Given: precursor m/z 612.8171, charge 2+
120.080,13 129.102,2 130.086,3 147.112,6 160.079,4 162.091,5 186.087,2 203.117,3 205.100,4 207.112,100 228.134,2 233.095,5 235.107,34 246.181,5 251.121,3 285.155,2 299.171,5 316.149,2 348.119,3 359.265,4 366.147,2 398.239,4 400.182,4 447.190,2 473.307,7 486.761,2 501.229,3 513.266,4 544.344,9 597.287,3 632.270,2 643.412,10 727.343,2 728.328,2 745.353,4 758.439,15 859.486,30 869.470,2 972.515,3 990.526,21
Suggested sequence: SFMTDVANLVK
Confidence in the match: firm, 99%
Precursor mass error: -1.9 ppm
Matched intensity: 89%
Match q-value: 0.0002
Observed mass: 1223.620 Da
Residues the ladder does not order: S1-F2
Fragment annotation:
120.080,13(immonium F) 129.102,2(y1-H2O) 130.086,3(y1-NH3) 147.112,6(y1) 160.079,4(unassigned) 162.091,5(unassigned) 186.087,2(internal AN) 203.117,3(unassigned) 205.100,4(internal MT-CO) 207.112,100(a2) 228.134,2(internal NL) 233.095,5(internal MT) 235.107,34(b2) 246.181,5(y2) 251.121,3(unassigned) 285.155,2(internal VAN) 299.171,5(internal ANL) 316.149,2(internal TDV) 348.119,3(internal MTD) 359.265,4(y3) 366.147,2(b3) 398.239,4(internal VANL) 400.182,4(internal DVAN) 447.190,2(internal MTDV) 473.307,7(y4) 486.761,2(y9-H2O 2+) 501.229,3(unassigned) 513.266,4(unassigned) 544.344,9(y5) 597.287,3(unassigned) 632.270,2(unassigned) 643.412,10(y6) 727.343,2(unassigned) 728.328,2(unassigned) 745.353,4(unassigned) 758.439,15(y7) 859.486,30(y8) 869.470,2(unassigned) 972.515,3(y9-H2O) 990.526,21(y9)

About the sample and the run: The sample comes from Marchantia polymorpha. Proteolysis: trypsin. Instrument and fragmentation method: Orbitrap Exploris 480, HCD.